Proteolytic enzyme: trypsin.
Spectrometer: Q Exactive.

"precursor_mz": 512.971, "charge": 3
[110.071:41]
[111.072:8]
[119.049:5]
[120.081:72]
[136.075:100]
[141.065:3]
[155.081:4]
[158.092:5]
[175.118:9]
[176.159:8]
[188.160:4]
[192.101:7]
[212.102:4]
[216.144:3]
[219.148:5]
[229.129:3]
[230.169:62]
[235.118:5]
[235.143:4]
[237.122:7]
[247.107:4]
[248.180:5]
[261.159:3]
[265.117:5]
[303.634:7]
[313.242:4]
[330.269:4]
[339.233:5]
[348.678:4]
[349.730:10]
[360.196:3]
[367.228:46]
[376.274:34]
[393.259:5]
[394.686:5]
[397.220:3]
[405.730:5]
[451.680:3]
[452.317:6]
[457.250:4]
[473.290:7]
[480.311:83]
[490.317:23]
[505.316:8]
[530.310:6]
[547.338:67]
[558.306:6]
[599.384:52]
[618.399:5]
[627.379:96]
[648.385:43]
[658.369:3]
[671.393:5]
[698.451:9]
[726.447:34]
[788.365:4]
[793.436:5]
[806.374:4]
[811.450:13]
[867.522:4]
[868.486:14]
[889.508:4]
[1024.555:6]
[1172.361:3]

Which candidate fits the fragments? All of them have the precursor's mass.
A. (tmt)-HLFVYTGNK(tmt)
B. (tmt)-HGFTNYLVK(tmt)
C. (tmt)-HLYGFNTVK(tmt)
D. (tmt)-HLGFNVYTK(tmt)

A fits best.

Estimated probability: 99%
Fragment annotation: H immonium = 110.071; F immonium = 120.081; Y immonium = 136.075; tag ion = 230.169; internal-YT-CO = 237.122; internal-YT-H2O = 247.107; internal-LF = 261.159; internal-YT = 265.117; a1 = 339.233; b1 = 367.228; y1 = 376.274; y5-H2O^2+ = 397.220; a2 = 452.317; y2-NH3 = 473.290; b2 = 480.311; y2 = 490.317; y3-NH3 = 530.310; y3 = 547.338; a3 = 599.384; b3 = 627.379; y4 = 648.385; a4 = 698.451; b4 = 726.447; y5-H2O = 793.436; y5 = 811.450; b5 = 889.508